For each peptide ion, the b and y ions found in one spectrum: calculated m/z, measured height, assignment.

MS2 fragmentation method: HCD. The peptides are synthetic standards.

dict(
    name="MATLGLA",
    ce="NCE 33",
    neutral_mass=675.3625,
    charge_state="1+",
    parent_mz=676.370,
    ms2=[(203.0849,34,"b2"),(203.1390,20,"y2"),(260.1605,11,"y3"),(304.1326,100,"b3"),(373.2445,9,"y4"),(417.2166,6,"b4"),(474.2381,28,"b5"),(587.3221,8,"b6")]
)

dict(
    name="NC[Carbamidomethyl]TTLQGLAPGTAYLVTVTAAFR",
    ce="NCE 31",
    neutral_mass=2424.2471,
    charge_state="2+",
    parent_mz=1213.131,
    ms2=[(175.1190,4,"y1"),(275.0808,14,"b2"),(322.1874,2,"y2"),(376.1285,3,"b3"),(393.2245,2,"y3"),(477.1762,5,"b4"),(565.3093,7,"y5"),(590.2603,3,"b5"),(718.3188,3,"b6"),(733.9037,2,"y14^2+"),(765.4254,9,"y7"),(775.3403,4,"b7"),(864.4938,5,"y8"),(888.4244,2,"b8"),(959.4615,4,"b9"),(977.5778,4,"y9"),(1140.6411,5,"y10"),(1211.6783,3,"y11"),(1369.7474,4,"y13"),(1466.8002,100,"y14"),(1537.8373,34,"y15"),(1650.9214,6,"y16"),(1707.9429,17,"y17"),(1836.0015,7,"y18"),(1949.0854,2,"y19")]
)

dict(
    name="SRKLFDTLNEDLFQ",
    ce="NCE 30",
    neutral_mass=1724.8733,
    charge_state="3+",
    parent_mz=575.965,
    ms2=[(147.0764,81,"y1"),(244.1404,3,"b2"),(294.1448,29,"y2"),(372.2354,2,"b3"),(424.7349,1,"b7^2+"),(481.2769,3,"b8^2+"),(485.3195,2,"b4"),(538.2984,6,"b9^2+"),(602.8196,8,"b10^2+"),(632.3879,4,"b5"),(660.3331,100,"b11^2+"),(716.8752,24,"b12^2+"),(747.4148,7,"b6"),(790.4094,6,"b13^2+"),(848.4625,2,"b7"),(961.5466,5,"b8"),(1075.5895,2,"b9"),(1319.6591,8,"b11"),(1432.7430,3,"b12")]
)

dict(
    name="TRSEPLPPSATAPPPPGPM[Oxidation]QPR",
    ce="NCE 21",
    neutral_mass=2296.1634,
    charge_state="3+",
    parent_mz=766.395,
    ms2=[(448.2263,4,"y8^2+"),(496.7527,4,"y9^2+"),(518.7747,2,"b10^2+"),(545.2791,100,"y10^2+"),(569.2986,6,"b11^2+"),(580.7977,2,"y11^2+"),(604.8171,9,"b12^2+"),(631.3215,1,"y12^2+"),(653.3435,9,"b13^2+"),(684.3675,6,"b6"),(701.8699,3,"b14^2+"),(798.3927,1,"y7"),(807.4089,2,"y16^2+"),(895.4454,2,"y8"),(992.4982,7,"y9"),(1036.5422,1,"b10"),(1089.5510,20,"y10"),(1137.5898,1,"b11"),(1208.6270,35,"b12")]
)

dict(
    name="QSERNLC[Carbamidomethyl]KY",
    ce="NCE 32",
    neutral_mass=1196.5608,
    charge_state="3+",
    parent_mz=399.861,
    ms2=[(182.0812,100,"y1"),(216.0979,7,"b2"),(292.1490,7,"y4^2+"),(310.1761,90,"y2"),(364.6879,10,"b6^2+"),(427.2211,5,"y6^2+"),(444.7032,34,"b7^2+"),(470.2068,98,"y3"),(491.7424,17,"y7^2+"),(501.2416,22,"b4"),(508.7507,54,"b8^2+"),(535.2584,17,"y8^2+"),(583.2908,12,"y4"),(697.3338,5,"y5"),(728.3686,10,"b6"),(888.3992,20,"b7")]
)